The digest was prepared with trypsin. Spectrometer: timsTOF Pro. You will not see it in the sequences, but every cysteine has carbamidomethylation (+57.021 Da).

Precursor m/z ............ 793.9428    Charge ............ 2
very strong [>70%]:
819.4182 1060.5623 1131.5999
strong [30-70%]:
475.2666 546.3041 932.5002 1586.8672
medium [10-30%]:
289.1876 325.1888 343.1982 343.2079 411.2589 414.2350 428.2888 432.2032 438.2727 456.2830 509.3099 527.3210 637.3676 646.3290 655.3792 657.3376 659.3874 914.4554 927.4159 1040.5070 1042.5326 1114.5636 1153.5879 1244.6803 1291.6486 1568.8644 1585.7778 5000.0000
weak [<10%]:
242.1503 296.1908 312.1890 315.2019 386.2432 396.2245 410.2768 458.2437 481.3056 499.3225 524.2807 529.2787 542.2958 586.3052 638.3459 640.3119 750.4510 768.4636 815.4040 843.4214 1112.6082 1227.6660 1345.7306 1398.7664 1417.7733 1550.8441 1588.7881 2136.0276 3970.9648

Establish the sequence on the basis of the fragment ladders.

The neutral mass calculated from the precursor m/z 793.9428 and charge 2+ is 1585.871 Da.

y ions read from the C-terminal end; the starting point is water plus a proton (19.018):
y? 289.1876: +270.1698 = a gap of unknown composition
y? 475.2666: +186.0790 = W
y? 546.3041: +71.0375 = A
y? 659.3874: +113.0833 = L/I
y? 819.4182: +160.0308 = C(+57.02)
y? 932.5002: +113.0820 = L/I
y? 1060.5623: +128.0621 = Q
y? 1131.5999: +71.0376 = A
y? 1244.6803: +113.0804 = L/I
y? 1345.7306: +101.0503 = T
Step from the final y ion to the whole peptide (MH+): 241.15 = a gap that could be L/I + Q

Starting from a proton (1.007), the b series reads from the N-terminus:
b? 242.1503: +241.1430 = a gap that could be L/I + Q
b? 343.1982: +101.0479 = T
b? 456.2830: +113.0848 = L/I
b? 527.3210: +71.0380 = A
b? 655.3792: +128.0582 = Q
b? 768.4636: +113.0844 = L/I
b? 1112.6082: +344.1446 = a gap of unknown composition

Sequence with mass gaps: <gap 241.1430>TLAQLCLAW<gap 270.1698>. I and L are not distinguished.

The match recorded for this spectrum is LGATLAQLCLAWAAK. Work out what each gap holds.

241.1430 Da is LGA, whose residues add up to 241.143.
270.1698 Da is AAK, whose residues add up to 270.169.
Peptide mass: 1585.865 Da (calculated).

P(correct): 99%
Ion assignments:
289.19	y(3)
475.27	y(4)
546.30	y(5)
659.39	y(6)
819.42	y(7)
932.50	y(8)
1060.56	y(9)
1131.60	y(10)
1244.68	y(11)
1345.73	y(12)
242.15	b(3)
343.20	b(4)
456.28	b(5)
527.32	b(6)
655.38	b(7)
768.46	b(8)
1112.61	b(11)
458.24	y(4)-NH3
529.28	y(5)-NH3
1114.56	y(10)-NH3
1227.67	y(11)-NH3
1398.77	y(13)-H2O
325.19	b(4)-H2O
438.27	b(5)-H2O
509.31	b(6)-H2O
637.37	b(7)-H2O
638.35	b(7)-NH3
750.45	b(8)-H2O
315.20	a(4)
428.29	a(5)
499.32	a(6)
1586.87	prec
414.24	internal-TLAQ
Likely co-fragmented peptide: FFHLIFEEEFAR/2 at m/z 792.90, with b(3) 432.20, y(7) 927.42, y(8) 1040.51, y(9) 1153.59